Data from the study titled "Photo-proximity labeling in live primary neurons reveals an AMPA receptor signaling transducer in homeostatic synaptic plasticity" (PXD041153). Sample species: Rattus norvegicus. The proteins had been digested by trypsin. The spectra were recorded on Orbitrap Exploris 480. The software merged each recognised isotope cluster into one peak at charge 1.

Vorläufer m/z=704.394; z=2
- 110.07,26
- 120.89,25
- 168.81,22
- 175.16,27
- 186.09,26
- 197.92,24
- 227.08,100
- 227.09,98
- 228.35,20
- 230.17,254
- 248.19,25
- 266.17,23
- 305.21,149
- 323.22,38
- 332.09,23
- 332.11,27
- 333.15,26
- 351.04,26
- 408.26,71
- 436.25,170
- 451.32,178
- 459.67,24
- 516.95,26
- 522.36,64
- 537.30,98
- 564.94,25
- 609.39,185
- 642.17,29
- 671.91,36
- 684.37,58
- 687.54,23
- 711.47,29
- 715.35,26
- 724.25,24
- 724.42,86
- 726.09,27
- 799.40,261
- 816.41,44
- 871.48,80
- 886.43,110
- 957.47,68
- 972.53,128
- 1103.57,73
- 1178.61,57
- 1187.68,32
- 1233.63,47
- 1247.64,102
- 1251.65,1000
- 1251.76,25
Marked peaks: y1+ at 451.32 | y2+ at 522.36 | y3+ at 609.39 | y4+ at 724.42 | y5+ at 871.48 | y6+ at 972.53 | b1+ at 436.25 | b2+ at 537.30 | b3+ at 684.37 | b4+ at 799.40 | b5+ at 886.43 | b6+ at 957.47 | a1+ at 408.26 | cleaved tag at 305.21
Peptide call: (+304.21)-MTFDSAK(+304.21)
How sure: very strong
Competing matches: -
Elemental formula: C50[13C]14H104N10[15N]4O18S
Calculated monoisotopic mass: 1406.7725 Da
Explained intensity: 41%
Observed mass: 1406.773 Da
Stretches of unproven order: none